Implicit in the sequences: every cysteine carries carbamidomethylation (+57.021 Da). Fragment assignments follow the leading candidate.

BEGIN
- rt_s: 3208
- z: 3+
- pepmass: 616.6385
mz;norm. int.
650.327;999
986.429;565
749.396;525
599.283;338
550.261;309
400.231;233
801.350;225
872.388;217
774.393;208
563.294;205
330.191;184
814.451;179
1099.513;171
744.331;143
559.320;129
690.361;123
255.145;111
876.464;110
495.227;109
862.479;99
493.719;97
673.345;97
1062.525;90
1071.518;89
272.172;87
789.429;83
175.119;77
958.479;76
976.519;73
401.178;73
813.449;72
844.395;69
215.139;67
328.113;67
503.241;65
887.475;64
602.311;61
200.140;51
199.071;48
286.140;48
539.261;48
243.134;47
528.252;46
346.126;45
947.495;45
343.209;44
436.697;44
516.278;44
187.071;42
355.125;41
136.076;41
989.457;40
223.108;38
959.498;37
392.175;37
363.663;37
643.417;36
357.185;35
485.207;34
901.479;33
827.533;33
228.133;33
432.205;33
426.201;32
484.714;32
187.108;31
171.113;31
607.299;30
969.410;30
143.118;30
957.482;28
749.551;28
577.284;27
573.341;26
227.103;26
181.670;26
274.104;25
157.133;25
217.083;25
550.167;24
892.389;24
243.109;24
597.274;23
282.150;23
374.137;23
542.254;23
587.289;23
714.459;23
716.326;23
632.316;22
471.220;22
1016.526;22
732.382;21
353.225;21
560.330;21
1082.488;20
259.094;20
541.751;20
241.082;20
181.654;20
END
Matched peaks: y(6) 650.327 | b(10) 986.429 | y(7) 749.396 | b(11)++ 550.261 | y(4) 400.231 | b(8) 801.350 | b(9) 872.388 | y(5) 563.294 | b(11) 1099.513 | b(7) 744.331 | y(2)-NH3 255.145 | y(8) 862.479 | b(10)++ 493.719 | a(11) 1071.518 | y(2) 272.172 | y(1) 175.119 | y(9) 976.519 | b(8)++ 401.178 | a(9) 844.395 | int. NL-CO 200.140 | int. SE-H2O 199.071 | b(5) 528.252 | y(3) 343.209 | b(9)++ 436.697 | int. EG 187.071 | imm Y 136.076 | y(9)-NH3 959.498 | b(8)-H2O++ 392.175 | b(7)-H2O++ 363.663 | b(3) 357.185 | b(10)-NH3++ 485.207 | int. NL 228.133 | b(10)-H2O++ 484.714 | int. VS 187.108 | b(10)-NH3 969.410 | int. GSE 274.104 | int. SE 217.083 | int. GAN 243.109 | b(6)-H2O 597.274 | y(5)++ 282.150 | b(11)-NH3++ isotope 542.254 | b(14)-NH3++ 716.326 | y(6)-H2O 632.316 | b(11)-NH3 1082.488 | b(11)-NH3++ 541.751
Proposed peptides: {"RAENGSEGANLVSYGAPR": "very high, 99%"}
Modifications: none
Formula: C76H122N26O28
Monoisotopic mass: 1846.8922 Da
Share of listed intensity explained: 62%
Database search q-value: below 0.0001
Protein: 4-hydroxyphenylalkanoate adenylyltransferase (fadD29, P95141)
Protein's organism: Mycobacterium tuberculosis
Neutral mass: 1846.894 Da
Order not fixed by the main ion series: R1-E3, N4-G5, S6-E7
Further peaks fit a co-eluting peptide: VADASVMPSTVR (2+, m/z 616.82): b(2) 171.113 | b(3) 286.140 | y(5) 559.320 | y(6) 690.361 | y(7) 789.429 | y(8) 876.464 | y(9) 947.495 | y(10) 1062.525

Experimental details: The sample material stems from Mycobacterium tuberculosis H37Rv. For digestion, trypsin was used. Measurements were performed with Orbitrap Eclipse as the instrument.